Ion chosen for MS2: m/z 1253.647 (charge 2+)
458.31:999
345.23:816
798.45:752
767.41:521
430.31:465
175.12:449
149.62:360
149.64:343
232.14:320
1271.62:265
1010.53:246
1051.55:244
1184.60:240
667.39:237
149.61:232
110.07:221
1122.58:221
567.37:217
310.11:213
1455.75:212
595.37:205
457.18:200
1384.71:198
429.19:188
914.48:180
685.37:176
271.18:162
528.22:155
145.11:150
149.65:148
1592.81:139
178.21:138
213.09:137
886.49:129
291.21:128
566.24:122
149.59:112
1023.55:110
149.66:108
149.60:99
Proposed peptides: {"(+144.10)-SLLHGDFHALSSSPDLFSYIR": 0.99}
Theoretical neutral mass: 2505.2774 Da
Protein match: Amino acid transporter heavy chain SLC3A2 (Slc3a2, P10852)
Protein's organism: Mus musculus
Measured neutral mass: 2505.279 Da
Ions assigned: 110.07 Imm-H | 145.11 intact tag | 175.12 y1 | 213.09 internal-PD | 232.14 b1 | 271.18 y2-NH3 | 310.11 internal-HGD | 345.23 b2 | 430.31 a3 | 457.18 internal-HGDF | 458.31 b3 | 567.37 a4 | 595.37 b4 | 685.37 y5 | 767.41 b6 | 798.45 y6 | 886.49 a7 | 914.48 b7 | 1010.53 y8 | 1023.55 a8 | 1051.55 b8 | 1122.58 b9 | 1184.60 y10 | 1271.62 y11 | 1384.71 y12 | 1455.75 y13 | 1592.81 y14

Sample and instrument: This one is from Mus musculus. Recorded for this sample: material: sperm; itraq mix: Cmtm4 knockout and wild type. The digesting enzyme was trypsin. The instrument in this experiment was Q Exactive.